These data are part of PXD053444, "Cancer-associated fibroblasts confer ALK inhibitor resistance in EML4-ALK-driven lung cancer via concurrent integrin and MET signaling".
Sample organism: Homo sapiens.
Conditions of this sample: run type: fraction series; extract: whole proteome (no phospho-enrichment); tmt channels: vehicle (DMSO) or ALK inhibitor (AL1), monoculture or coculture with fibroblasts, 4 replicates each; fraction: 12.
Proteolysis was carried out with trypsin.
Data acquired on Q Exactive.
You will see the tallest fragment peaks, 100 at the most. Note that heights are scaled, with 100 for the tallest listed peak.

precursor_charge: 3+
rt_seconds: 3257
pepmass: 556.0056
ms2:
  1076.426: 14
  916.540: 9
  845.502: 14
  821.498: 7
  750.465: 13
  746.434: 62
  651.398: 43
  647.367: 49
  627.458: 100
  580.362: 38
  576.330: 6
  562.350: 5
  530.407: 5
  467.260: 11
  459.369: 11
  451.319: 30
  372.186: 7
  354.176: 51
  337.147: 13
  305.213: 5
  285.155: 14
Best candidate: [+304.2071]-AEAAVVAVAEK[+304.2071]
Match confidence: 0.99
PTMs: a TMTpro tag on the N-terminus and a TMTpro tag on K11
Monoisotopic mass: 1664.9958 Da
Explained intensity: 56%
Bonds covered: 8 of 10
Measured neutral mass: 1664.995 Da
Annotation:
451.319,y1
580.362,y2
651.398,y3
750.465,y4
821.498,y5
576.330,b3
647.367,b4
746.434,b5
845.502,b6
916.540,b7
562.350,y2-H2O
305.213,intact tag